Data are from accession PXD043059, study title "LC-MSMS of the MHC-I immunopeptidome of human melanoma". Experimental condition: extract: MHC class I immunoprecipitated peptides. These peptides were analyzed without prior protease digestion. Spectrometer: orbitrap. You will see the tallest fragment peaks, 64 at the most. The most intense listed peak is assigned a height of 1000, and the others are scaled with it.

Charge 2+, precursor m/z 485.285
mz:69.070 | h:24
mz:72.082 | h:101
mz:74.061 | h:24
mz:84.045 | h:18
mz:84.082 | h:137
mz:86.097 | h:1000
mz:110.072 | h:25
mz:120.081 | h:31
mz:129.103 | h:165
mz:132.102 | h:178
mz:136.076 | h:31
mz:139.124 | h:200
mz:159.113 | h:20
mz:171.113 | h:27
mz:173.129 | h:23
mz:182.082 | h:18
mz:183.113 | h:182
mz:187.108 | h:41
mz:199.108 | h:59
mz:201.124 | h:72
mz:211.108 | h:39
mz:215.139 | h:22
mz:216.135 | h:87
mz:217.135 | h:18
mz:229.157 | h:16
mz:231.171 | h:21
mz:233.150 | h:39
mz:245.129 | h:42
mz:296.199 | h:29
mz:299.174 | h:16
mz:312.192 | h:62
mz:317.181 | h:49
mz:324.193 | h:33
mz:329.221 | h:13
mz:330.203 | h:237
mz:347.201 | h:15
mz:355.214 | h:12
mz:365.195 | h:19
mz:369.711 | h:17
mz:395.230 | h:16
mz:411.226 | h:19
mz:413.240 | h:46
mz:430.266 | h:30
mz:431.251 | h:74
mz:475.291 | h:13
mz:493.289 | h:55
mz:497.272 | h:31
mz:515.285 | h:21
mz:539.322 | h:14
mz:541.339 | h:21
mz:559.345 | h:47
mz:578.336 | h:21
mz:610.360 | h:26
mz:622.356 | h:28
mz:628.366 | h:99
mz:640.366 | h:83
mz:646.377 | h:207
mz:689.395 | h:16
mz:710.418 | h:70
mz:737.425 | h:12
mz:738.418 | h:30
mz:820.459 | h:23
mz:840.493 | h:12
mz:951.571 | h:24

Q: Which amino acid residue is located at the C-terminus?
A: L/I = leucine or isoleucine.

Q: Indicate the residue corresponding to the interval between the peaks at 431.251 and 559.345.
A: The interval measures 128.094 and matches lysine (K), residue mass 128.095.

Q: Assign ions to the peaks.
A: 72.082 -> imm(V), 84.045 -> a1, 84.082 -> imm(K-NH3), 86.097 -> imm(L/I), 132.102 -> y1, 171.113 -> internal LG, 173.129 -> internal LS-CO, 183.113 -> a2, 201.124 -> internal LS, 211.108 -> b2, 216.135 -> internal SK, 296.199 -> a3, 324.193 -> b3, 329.221 -> internal LSK, 355.214 -> b7++, 411.226 -> b4, 413.240 -> y4-H2O, 431.251 -> y4, 539.322 -> b5, 541.339 -> y5-H2O, 559.345 -> y5, 628.366 -> y6-H2O, 646.377 -> y6, 820.459 -> b8-H2O

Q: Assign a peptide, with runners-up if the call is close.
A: {"(pyro)-QVLSKLGEL": "95%"}

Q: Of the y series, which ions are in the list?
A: y1, y4, y5 and y6.

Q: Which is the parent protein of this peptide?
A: Intraflagellar transport protein 88 homolog (IFT88, Q13099), residues 587 to 595.